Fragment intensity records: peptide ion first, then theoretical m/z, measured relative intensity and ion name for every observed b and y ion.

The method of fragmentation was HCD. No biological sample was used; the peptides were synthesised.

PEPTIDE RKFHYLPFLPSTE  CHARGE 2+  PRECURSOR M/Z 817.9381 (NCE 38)
(148.060 49) = y1
(249.108 85) = y2
(336.140 22) = y3
(423.243 51) = b6++
(433.193 100) = y4
(471.769 24) = b7++
(545.303 26) = b8++
(546.277 11) = y5
(569.331 12) = b4
(732.394 34) = b5
(845.478 55) = b6
(942.531 10) = b7
(1089.599 36) = b8
(1202.683 35) = b9

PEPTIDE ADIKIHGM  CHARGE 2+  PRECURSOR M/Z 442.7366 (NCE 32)
(150.058 22) = y1
(187.071 30) = b2
(207.080 27) = y2
(229.115 4) = y4++
(293.163 8) = y5++
(339.700 7) = b6++
(344.139 100) = y3
(349.705 52) = y6++
(368.211 5) = b7++
(407.218 21) = y7++
(428.250 3) = b4
(457.223 46) = y4
(541.334 16) = b5
(585.318 74) = y5
(678.393 7) = b6
(698.402 32) = y6
(813.429 15) = y7

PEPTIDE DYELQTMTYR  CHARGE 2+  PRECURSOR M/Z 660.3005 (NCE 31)
(175.119 20) = y1
(279.098 79) = b2
(338.182 9) = y2
(408.140 61) = b3
(439.230 21) = y3
(521.224 5) = b4
(570.270 27) = y4
(671.318 86) = y5
(799.377 100) = y6
(912.461 91) = y7
(1041.503 59) = y8

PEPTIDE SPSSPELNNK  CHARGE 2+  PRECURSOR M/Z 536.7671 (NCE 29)
(147.113 7) = y1
(185.092 40) = b2
(261.156 5) = y2
(272.124 14) = b3
(357.693 28) = y6++
(359.156 12) = b4
(375.199 11) = y3
(401.209 3) = y7++
(444.725 1) = y8++
(488.283 12) = y4
(493.251 51) = y9++
(585.251 3) = b6
(617.325 7) = y5
(698.336 3) = b7
(714.378 100) = y6
(801.410 37) = y7
(888.442 70) = y8
(926.421 1) = b9
(985.495 2) = y9

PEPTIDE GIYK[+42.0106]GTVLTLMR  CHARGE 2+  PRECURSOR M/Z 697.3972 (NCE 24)
(171.113 5) = b2
(175.119 4) = y1
(306.159 5) = y2
(334.176 24) = b3
(419.243 5) = y3
(504.282 16) = b4
(520.291 15) = y4
(530.813 15) = y9++
(561.303 4) = b5
(612.344 95) = y10++
(633.375 22) = y5
(662.351 3) = b6
(668.886 3) = y11++
(732.444 12) = y6
(761.419 4) = b7
(833.491 14) = y7
(874.503 3) = b8
(890.513 100) = y8
(1060.618 27) = y9
(1223.682 12) = y10

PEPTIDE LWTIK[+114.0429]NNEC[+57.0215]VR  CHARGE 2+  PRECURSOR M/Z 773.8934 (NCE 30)
(175.119 22) = y1
(274.187 7) = y2
(300.171 50) = b2
(401.218 34) = b3
(434.218 17) = y3
(517.246 24) = y7++
(563.261 13) = y4
(573.788 12) = y8++
(624.312 33) = y9++
(677.304 21) = y5
(791.346 80) = y6
(1033.484 100) = y7
(1146.568 49) = y8
(1247.616 79) = y9

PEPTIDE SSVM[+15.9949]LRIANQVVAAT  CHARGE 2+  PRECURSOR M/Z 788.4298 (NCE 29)
(120.066 5) = y1
(175.071 1) = b2
(191.103 10) = y2
(262.140 2) = y3
(274.140 2) = b3
(361.208 3) = y4
(421.175 3) = b4
(437.744 2) = b8++
(494.766 8) = b9++
(534.259 2) = b5
(558.795 100) = b10++
(608.329 54) = b11++
(657.864 15) = b12++
(690.360 7) = b6
(693.382 5) = b13++
(728.901 1) = b14++
(803.444 5) = b7
(874.482 15) = b8
(988.524 12) = b9
(1042.600 3) = y10
(1116.583 24) = b10
(1215.651 24) = b11
(1314.720 14) = b12
(1385.757 4) = b13